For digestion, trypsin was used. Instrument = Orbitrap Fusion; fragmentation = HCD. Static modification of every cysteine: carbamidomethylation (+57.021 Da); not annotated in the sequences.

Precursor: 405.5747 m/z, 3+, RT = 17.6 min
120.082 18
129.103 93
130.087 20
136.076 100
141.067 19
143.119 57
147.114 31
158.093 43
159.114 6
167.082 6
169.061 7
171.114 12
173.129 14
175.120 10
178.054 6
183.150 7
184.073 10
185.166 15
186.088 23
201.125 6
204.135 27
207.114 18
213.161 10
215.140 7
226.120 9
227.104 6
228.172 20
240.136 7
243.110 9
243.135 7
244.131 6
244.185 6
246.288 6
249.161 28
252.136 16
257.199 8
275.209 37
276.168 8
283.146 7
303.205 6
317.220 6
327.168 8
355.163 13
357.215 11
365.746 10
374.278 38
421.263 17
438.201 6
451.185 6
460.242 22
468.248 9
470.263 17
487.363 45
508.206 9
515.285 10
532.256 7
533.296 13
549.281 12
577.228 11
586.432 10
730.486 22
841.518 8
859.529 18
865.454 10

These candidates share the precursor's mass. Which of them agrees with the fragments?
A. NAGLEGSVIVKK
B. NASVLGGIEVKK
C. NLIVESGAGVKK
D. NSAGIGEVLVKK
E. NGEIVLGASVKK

Choose A, NAGLEGSVIVKK. Matched b and y ion counts: 11 for A, 4 for B, 3 for C, 6 for D and 3 for E.

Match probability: 99%
Assigned peaks:
129.103	y1-H2O
130.087	y1-NH3
147.114	y1
158.093	a2
169.061	b2-NH3
186.088	b2
226.120	int GSV-H2O
243.110	b3
244.131	int GSV
244.185	y4++
257.199	y2-H2O
275.209	y2
357.215	int GSVI
365.746	y7++
374.278	y3
421.263	y8-H2O++
487.363	y4
586.432	y5
730.486	y7
841.518	y8-H2O
859.529	y8